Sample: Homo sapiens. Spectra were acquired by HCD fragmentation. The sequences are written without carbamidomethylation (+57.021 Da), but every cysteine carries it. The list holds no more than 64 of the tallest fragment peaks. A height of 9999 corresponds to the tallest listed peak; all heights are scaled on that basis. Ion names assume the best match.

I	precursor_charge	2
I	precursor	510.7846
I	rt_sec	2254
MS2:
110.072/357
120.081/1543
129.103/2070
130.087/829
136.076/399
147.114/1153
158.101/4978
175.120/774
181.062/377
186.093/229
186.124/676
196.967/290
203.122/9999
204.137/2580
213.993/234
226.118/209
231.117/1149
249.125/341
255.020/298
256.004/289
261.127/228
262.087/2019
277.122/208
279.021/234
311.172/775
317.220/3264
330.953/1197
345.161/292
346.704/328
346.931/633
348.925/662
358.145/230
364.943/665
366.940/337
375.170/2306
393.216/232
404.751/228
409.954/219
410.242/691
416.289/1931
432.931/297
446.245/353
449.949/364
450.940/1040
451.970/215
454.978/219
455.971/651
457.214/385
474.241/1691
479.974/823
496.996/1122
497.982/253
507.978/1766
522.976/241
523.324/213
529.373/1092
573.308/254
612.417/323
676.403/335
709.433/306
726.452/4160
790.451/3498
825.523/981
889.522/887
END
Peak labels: 147.114 -> y1 +K | 204.137 -> y2 +G | 317.220 -> y3 +L | 416.289 -> y4 +V | 529.373 -> y5 +L | 676.403 -> y6 +M[Oxidation] | 790.451 -> y7 +N | 889.522 -> y8 +V | 231.117 -> b2 +MV | 345.161 -> b3 +N | 129.103 -> y1-H2O | 130.087 -> y1-NH3 | 186.124 -> y2-H2O | 726.452 -> y7-CH4SO | 825.523 -> y8-CH4SO | 203.122 -> a2 | 261.127 -> M[Oxidation]L internal | 262.087 -> NM[Oxidation] internal | 375.170 -> NM[Oxidation]L internal | 474.241 -> VNM[Oxidation]L internal
Potential peptides:
1. MVNM[Oxidation]LVLGK (secure)
Mods: oxidation on M4 | Elemental formula: C44H81N11O12S2 | Monoisotopic mass: 1019.5508 Da | Bonds covered: 8 of 8 | Source protein: Protein-arginine deiminase type-4 (PADI4, Q9UM07) | Protein's organism: Homo sapiens